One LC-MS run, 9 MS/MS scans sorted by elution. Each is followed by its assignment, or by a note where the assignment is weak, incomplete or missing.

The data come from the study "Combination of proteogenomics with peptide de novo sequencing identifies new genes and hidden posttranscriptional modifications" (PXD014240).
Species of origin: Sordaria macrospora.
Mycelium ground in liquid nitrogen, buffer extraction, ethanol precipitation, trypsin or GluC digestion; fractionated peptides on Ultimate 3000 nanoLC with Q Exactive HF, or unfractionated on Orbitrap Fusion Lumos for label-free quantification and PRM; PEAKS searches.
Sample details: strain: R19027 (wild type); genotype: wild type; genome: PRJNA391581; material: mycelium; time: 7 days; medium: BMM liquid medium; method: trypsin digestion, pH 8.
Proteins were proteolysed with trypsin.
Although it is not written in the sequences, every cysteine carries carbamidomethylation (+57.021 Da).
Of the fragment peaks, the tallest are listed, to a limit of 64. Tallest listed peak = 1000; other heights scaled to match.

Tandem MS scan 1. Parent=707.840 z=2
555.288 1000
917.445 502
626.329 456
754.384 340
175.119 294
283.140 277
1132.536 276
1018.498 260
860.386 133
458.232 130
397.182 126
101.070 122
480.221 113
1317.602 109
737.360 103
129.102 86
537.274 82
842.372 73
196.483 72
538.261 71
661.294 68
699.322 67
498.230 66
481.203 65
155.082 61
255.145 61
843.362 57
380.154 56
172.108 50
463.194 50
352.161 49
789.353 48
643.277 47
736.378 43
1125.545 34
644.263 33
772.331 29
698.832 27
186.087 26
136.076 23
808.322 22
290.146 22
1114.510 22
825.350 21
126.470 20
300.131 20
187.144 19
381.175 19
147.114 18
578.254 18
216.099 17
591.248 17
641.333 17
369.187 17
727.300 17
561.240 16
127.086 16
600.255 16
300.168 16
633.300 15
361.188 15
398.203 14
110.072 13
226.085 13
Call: PGQNTYQAPPADR (very high, 99%)
Chemical formula: C60H91N19O21
Share of listed intensity explained: 88%
Peaks accounted for: y(5) 555.288, y(8) 917.445, y(6) 626.329, y(7) 754.384, y(1) 175.119, b(3) 283.140, y(10) 1132.536, y(9) 1018.498, b(8) 860.386, y(4) 458.232, b(4) 397.182, imm Q 101.070, b(5)-H2O 480.221, y(7)-NH3 737.360, y(5)-H2O 537.274, b(8)-H2O 842.372, y(5)-NH3 538.261, b(6) 661.294, precursor-NH3++ 699.322, b(5) 498.230, b(5)-NH3 481.203, b(2) 155.082, a(3) 255.145, b(8)-NH3 843.362, b(4)-NH3 380.154, b(7) 789.353, b(6)-H2O 643.277, y(7)-H2O 736.378, b(6)-NH3 644.263, b(7)-NH3 772.331, precursor-H2O++ 698.832, internal GQ 186.087, imm Y 136.076, y(2) 290.146, internal GQN 300.131, internal PPAD 381.175, internal NT 216.099, y(7)-NH3++ 369.187, a(2) 127.086, a(6) 633.300, y(3) 361.188

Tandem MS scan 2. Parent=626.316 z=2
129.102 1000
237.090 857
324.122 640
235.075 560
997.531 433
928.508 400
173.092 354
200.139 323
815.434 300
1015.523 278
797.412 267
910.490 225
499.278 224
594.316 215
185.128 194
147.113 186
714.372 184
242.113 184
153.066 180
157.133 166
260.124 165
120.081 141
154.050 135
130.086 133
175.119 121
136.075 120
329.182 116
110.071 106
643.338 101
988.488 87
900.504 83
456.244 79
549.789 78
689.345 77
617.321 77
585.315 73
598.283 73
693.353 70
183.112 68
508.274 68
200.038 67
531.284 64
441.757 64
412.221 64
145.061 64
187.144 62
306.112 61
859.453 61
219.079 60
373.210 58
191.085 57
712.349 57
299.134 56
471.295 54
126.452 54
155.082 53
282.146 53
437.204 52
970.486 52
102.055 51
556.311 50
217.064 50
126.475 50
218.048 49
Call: AKEGLGSATLSM[Oxidation]A (very high, 99%)
Chemical formula: C51H90N14O20S
Share of listed intensity explained: 63%
Peaks accounted for: y(2) 237.090, y(3) 324.122, internal SM[Oxidation] 235.075, b(11)-H2O 997.531, b(10) 928.508, y(2)-CH4SO 173.092, b(2) 200.139, b(9) 815.434, b(11) 1015.523, b(9)-H2O 797.412, b(10)-H2O 910.490, b(5) 499.278, precursor-CH4SO++ 594.316, b(8) 714.372, y(3)-CH4SO 260.124, b(3) 329.182, b(7) 643.338, y(11)-CH4SO 988.488, b(10)-NH3++ 456.244, y(8)-CH4SO 689.345, precursor-H2O++ 617.321, b(2)-NH3 183.112, b(11)++ 508.274, internal GS 145.061, y(3)-H2O 306.112, y(10)-CH4SO 859.453, y(2)-H2O 219.079, y(4)-CH4SO 373.210, y(4) 437.204, imm E 102.055, b(6) 556.311, internal SM[Oxidation]-H2O 217.064

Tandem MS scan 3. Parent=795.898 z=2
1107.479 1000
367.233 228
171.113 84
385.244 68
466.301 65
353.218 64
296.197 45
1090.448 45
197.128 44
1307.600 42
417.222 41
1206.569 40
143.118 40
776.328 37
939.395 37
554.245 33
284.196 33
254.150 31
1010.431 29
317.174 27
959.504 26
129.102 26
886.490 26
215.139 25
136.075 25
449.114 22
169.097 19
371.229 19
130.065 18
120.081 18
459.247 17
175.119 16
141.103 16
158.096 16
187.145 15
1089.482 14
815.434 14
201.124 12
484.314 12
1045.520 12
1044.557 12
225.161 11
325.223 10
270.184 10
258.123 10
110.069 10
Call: AVITVPAYFN[Ammonia-loss]DNQR (moderate, 70%)
Peaks accounted for: y(9) 1107.479, b(4)-H2O 367.233, b(2) 171.113, b(4) 385.244, b(5)-H2O 466.301, y(9)-NH3 1090.448, internal VP 197.128, y(11) 1307.600, y(3) 417.222, a(2) 143.118, y(6) 776.328, y(7) 939.395, y(9)++ 554.245, b(3) 284.196, y(8) 1010.431, internal IT 215.139, imm Y 136.075, internal PA 169.097, imm F 120.081, y(1) 175.119, internal PA-CO 141.103, internal IT-CO 187.145, y(9)-H2O 1089.482, internal TV 201.124, b(5) 484.314

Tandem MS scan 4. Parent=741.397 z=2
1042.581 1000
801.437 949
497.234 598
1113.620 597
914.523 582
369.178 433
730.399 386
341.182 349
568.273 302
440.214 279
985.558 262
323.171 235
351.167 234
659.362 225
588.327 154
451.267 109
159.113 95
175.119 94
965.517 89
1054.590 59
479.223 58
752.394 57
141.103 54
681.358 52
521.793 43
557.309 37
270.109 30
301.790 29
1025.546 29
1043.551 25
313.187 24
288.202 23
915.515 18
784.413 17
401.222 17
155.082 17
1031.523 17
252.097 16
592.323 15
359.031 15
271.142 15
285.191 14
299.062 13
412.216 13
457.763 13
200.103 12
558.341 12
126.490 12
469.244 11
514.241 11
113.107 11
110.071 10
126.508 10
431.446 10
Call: [Glu->pyro-Glu]-EASVAGAIAAAHYIR (moderate, 75%)
Peaks accounted for: y(10) 1042.581, y(7) 801.437, b(6) 497.234, y(11) 1113.620, y(8) 914.523, b(4) 369.178, y(6) 730.399, a(4) 341.182, b(7) 568.273, b(5) 440.214, y(9) 985.558, b(4)-H2O 351.167, y(5) 659.362, y(4) 588.327, y(3) 451.267, y(1) 175.119, b(6)-H2O 479.223, b(9) 752.394, b(8) 681.358, y(10)++ 521.793, y(11)++ 557.309, b(3) 270.109, y(10)-NH3 1025.546, internal AGAI 313.187, y(2) 288.202, y(7)-NH3 784.413, y(7)++ 401.222, a(2) 155.082, b(12) 1031.523, b(3)-H2O 252.097, a(5) 412.216, y(8)++ 457.763, internal AGA 200.103, a(6) 469.244, imm H 110.071

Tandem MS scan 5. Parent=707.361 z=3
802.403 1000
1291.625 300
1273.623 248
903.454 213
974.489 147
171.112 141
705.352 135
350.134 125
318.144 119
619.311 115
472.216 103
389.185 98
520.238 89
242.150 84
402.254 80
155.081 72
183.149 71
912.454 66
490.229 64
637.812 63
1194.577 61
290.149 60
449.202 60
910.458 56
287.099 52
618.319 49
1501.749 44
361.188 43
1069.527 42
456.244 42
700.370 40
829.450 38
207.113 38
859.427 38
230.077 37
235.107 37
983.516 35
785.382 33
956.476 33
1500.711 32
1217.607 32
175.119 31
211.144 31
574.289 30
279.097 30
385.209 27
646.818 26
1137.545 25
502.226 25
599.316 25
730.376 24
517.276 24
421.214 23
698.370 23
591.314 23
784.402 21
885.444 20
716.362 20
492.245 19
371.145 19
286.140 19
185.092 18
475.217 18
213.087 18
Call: AVAYDVPIPGYATPSTN[Deamidated]NLR (high, 90%); else AVAYDVPIPGYATPSTNN[Deamidated]LR (very low, 10%)
Chemical formula: C95H146N24O31
Share of listed intensity explained: 82%
Peaks accounted for, taking the likeliest candidate: y(7) 802.403, y(12) 1291.625, y(12)-H2O 1273.623, y(8) 903.454, y(9) 974.489, b(2) 171.112, y(6) 705.352, internal AYD 350.134, internal PGY 318.144, b(6) 619.311, internal PGYA 389.185, b(5) 520.238, b(3) 242.150, internal PG 155.081, internal PI-CO 183.149, internal PGYAT 490.229, y(12)-NH3++ 637.812, y(11) 1194.577, internal VAYD 449.202, y(5) 618.319, y(14) 1501.749, b(8) 829.450, internal AY-CO 207.113, internal N[Deamidated]N 230.077, internal AY 235.107, b(10) 983.516, y(7)-NH3 785.382, y(9)-H2O 956.476, b(12) 1217.607, y(1) 175.119, internal PI 211.144, internal YD 279.097, y(10) 1137.545, b(5)-H2O 502.226, internal PIPGYA 599.316, y(4) 517.276, a(6) 591.314, y(7)-H2O 784.402, y(8)-H2O 885.444, b(7) 716.362, a(5) 492.245, internal TPS 286.140, internal PS 185.092, internal YDVP 475.217

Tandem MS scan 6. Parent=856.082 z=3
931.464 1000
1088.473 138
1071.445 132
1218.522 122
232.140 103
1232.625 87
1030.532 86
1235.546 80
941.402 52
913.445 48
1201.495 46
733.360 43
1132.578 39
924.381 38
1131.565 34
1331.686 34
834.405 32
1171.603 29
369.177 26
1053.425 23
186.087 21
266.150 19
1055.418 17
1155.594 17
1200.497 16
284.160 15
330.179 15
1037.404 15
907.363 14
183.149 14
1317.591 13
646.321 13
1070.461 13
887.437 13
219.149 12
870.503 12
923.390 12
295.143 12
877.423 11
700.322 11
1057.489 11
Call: NAGPNTNGSQFFVTTVPTSWLDGR (very high, 99%)
Chemical formula: C113H168N32O37
Share of listed intensity explained: 86%
Peaks accounted for: y(8) 931.464, b(11) 1088.473, b(11)-NH3 1071.445, b(12)-NH3 1218.522, y(2) 232.140, y(11) 1232.625, y(9) 1030.532, b(12) 1235.546, b(10) 941.402, y(8)-H2O 913.445, y(6) 733.360, y(10) isotope 1132.578, b(10)-NH3 924.381, y(10) 1131.565, y(12) 1331.686, y(7) 834.405, b(2) 186.087, b(13)-NH3 1317.591, y(5) 646.321, b(11)-H2O 1070.461, b(10)-H2O 923.390, internal FF 295.143

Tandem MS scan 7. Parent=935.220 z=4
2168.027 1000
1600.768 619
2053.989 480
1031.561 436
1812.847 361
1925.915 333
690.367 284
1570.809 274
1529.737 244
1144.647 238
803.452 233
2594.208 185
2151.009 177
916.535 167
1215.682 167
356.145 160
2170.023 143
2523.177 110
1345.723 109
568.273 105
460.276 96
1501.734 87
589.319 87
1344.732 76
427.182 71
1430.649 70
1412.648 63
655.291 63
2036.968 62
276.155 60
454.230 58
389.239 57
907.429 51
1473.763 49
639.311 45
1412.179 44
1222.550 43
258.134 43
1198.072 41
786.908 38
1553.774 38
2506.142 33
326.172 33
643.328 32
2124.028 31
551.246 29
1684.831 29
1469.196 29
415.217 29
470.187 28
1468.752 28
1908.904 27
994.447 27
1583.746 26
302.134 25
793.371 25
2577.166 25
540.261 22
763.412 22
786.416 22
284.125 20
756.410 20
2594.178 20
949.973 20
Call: KKYGQSAGNVGD[Dehydrated]EGGVAPDIQNPEEALDLITEAIEK (moderate, 70%); else KKYGQSAGNVGDE[Dehydrated]GGVAPDIQNPEEALDLITEAIEK (very low, 10%)
Peaks accounted for, taking the likeliest candidate: b(22) 2168.027, b(17) 1600.768, b(21) 2053.989, y(9) 1031.561, b(19) 1812.847, b(20) 1925.915, y(6) 690.367, y(14) 1570.809, b(16) 1529.737, y(10) 1144.647, y(7) 803.452, b(26) 2594.208, b(22)-NH3 2151.009, y(8) 916.535, y(11) 1215.682, internal PEE 356.145, b(25) 2523.177, internal PDIQN 568.273, y(4) 460.276, a(16) 1501.734, y(5) 589.319, y(12) 1344.732, internal PEEA 427.182, b(15) 1430.649, b(15)-H2O 1412.648, internal PEEALD 655.291, b(21)-NH3 2036.968, y(2) 276.155, internal PDIQ 454.230, y(3) 389.239, y(13) 1473.763, b(25)-NH3 2506.142, internal PDI 326.172, internal ITEA 415.217, internal NPEE 470.187, b(20)-NH3 1908.904, b(17)-NH3 1583.746, internal TEA 302.134, b(26)-NH3 2577.166, b(7) 763.412, y(7)-NH3 786.416, internal APD 284.125

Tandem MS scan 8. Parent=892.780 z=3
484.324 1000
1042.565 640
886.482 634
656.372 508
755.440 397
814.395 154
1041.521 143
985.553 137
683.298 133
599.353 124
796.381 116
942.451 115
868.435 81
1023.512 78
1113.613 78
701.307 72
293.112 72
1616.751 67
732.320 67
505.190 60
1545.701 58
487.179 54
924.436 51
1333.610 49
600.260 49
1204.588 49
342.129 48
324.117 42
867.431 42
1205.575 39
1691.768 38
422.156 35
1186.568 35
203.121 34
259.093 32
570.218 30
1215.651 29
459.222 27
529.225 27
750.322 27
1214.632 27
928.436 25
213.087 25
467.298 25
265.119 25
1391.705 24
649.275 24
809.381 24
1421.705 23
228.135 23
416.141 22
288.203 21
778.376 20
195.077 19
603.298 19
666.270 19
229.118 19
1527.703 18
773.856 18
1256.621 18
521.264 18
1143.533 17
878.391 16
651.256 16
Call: IN[Deamidated]GDQATIQVYEETAGVMVGDPVLR (high, 90%)
Chemical formula: C115H186N30O41S
Share of listed intensity explained: 84%
Peaks accounted for: y(4) 484.324, y(10) 1042.565, y(8) 886.482, y(6) 656.372, y(7) 755.440, b(8) 814.395, b(10) 1041.521, y(9) 985.553, b(7)-H2O 683.298, y(5) 599.353, b(8)-H2O 796.381, b(9) 942.451, b(10)-H2O 1023.512, y(11) 1113.613, b(7) 701.307, internal YE 293.112, b(15)-H2O 1616.751, b(14)-H2O 1545.701, b(9)-H2O 924.436, b(12) 1333.610, b(6) 600.260, b(11) 1204.588, b(16) 1691.768, internal YEE 422.156, b(11)-H2O 1186.568, internal EE 259.093, b(5) 529.225, internal DP 213.087, y(4)-NH3 467.298, internal YE-CO 265.119, internal QV 228.135, internal N[Deamidated]GDQ 416.141, y(2) 288.203, b(2) 229.118

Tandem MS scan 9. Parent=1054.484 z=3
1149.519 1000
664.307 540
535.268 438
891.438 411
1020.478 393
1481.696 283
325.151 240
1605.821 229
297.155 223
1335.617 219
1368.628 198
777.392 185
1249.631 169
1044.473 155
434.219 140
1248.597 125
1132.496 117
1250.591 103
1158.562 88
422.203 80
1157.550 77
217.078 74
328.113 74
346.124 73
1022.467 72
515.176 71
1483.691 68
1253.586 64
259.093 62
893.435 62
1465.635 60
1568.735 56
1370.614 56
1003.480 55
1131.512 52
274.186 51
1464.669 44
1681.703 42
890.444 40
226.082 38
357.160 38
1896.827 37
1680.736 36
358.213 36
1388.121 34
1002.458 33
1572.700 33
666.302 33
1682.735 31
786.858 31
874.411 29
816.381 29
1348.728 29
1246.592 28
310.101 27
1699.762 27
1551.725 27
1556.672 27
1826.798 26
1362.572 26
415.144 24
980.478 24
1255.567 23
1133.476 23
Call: AN[Ammonia-loss]GVPLFSSHM[Oxidation]IDLSEESVEENIETCVR (moderate, 70%)
Peaks accounted for: y(9) 1149.519, y(5) 664.307, y(4) 535.268, y(7) 891.438, y(8) 1020.478, b(14) 1481.696, b(4) 325.151, a(4) 297.155, y(11) 1335.617, b(13) 1368.628, y(6) 777.392, y(3) 434.219, y(10) 1248.597, y(9)-NH3 1132.496, b(5) 422.203, internal SEE-H2O 328.113, internal SEE 346.124, b(12) 1253.586, internal EE 259.093, b(15) 1568.735, y(23)++ 1370.614, y(9)-H2O 1131.512, y(2) 274.186, y(12) 1464.669, b(3) 226.082, b(18)-NH3 1896.827, y(14) 1680.736, internal PLF 358.213, y(8)-H2O 1002.458, y(7)-NH3 874.411, b(15)-NH3 1551.725, b(17) 1826.798